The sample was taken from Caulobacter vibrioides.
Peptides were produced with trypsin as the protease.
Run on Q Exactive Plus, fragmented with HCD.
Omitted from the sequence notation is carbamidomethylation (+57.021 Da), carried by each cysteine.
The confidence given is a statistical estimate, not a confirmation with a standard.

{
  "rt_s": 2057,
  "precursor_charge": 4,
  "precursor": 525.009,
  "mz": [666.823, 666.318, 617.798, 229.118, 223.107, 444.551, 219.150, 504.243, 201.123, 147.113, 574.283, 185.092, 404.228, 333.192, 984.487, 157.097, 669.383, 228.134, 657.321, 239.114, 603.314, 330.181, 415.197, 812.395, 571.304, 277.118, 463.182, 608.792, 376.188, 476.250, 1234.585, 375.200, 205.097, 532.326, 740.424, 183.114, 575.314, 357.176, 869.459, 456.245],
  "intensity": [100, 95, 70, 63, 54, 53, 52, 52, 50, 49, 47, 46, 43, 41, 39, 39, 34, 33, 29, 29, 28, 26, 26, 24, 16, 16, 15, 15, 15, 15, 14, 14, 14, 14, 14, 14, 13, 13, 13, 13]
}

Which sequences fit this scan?
VEFVGAYPSYDEAHKAWK (near certain)

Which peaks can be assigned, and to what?
* 147.113 = y1
* 333.192 = y2
* 404.228 = y3
* 532.326 = y4
* 669.383 = y5
* 740.424 = y6
* 869.459 = y7
* 984.487 = y8
* 574.283 = y9^2
* 1234.585 = y10
* 617.798 = y10^2
* 666.318 = y11^2
* 444.551 = y11^3
* 229.118 = b2
* 376.188 = b3
* 603.314 = b6
* 608.792 = y10-H2O^2
* 657.321 = y11-H2O^2
* 201.123 = a2
* 157.097 = int. VG
* 185.092 = int. PS
* 228.134 = int. VGA
* 277.118 = int. EF
* 375.200 = int. FVGA
* 463.182 = int. PSYD
* 666.823 = y11^2 iso1

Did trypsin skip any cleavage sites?
missed=1; after K15.